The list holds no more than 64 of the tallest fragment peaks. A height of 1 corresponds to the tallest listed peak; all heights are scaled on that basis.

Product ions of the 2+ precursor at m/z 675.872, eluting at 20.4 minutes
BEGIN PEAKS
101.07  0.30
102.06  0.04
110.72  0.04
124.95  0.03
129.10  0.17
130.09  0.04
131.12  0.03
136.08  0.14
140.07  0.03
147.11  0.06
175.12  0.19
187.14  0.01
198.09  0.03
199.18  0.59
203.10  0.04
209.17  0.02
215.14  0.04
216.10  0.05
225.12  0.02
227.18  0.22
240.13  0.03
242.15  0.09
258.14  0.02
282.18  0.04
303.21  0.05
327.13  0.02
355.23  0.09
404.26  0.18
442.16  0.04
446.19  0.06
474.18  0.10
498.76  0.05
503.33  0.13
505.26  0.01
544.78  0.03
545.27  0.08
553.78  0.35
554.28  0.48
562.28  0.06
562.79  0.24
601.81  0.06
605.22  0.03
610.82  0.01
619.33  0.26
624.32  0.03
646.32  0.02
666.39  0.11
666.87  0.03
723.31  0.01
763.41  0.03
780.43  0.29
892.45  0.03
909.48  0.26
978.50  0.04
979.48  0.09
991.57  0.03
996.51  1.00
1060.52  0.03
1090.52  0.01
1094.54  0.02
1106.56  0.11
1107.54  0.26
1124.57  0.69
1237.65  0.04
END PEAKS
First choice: LLQSENYVTKR
Confidence: very high, 99%
Mods: none
Molecular formula: C59H99N17O19
Calculated mass: 1349.7303 Da
Bond coverage: 10 of 10
Protein: Calcium-binding protein 39-like (CAB39L, Q9H9S4)
Organism: Homo sapiens
Stretches of unproven order: none
What each peak is: 996.51 is y_8, 1124.57 is y_9, 199.18 is a_2, 554.28 is b_5-NH3, 553.78 is y_9-H2O²⁺, 101.07 is imm. Q, 780.43 is y_6, 1107.54 is y_9-NH3, 909.48 is y_7, 619.33 is y_10²⁺, 562.79 is y_9²⁺, 227.18 is b_2, 175.12 is y_1, 404.26 is y_3, 136.08 is imm. Y, 503.33 is y_4, 1106.56 is y_9-H2O, 666.39 is y_5, 979.48 is y_8-NH3, 242.15 is LQ internal, 355.23 is b_3, 498.76 is y_8²⁺, 216.10 is QS internal, 303.21 is y_2, 1237.65 is y_10, 978.50 is y_8-H2O, 102.06 is imm. E, 198.09 is QS-H2O internal, 666.87 is precursor-H2O²⁺, 763.41 is y_6-NH3, 892.45 is y_7-NH3, 610.82 is y_10-NH3²⁺

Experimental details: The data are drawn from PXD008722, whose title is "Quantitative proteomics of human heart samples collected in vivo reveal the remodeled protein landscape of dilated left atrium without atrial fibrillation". The sample was sourced from Homo sapiens. The sample: material: right atrium biopsy; clinical group: mitral valve regurgitation; fraction: 7. Proteolysis: trypsin. Note that the data were acquired on Q Exactive with HCD fragmentation.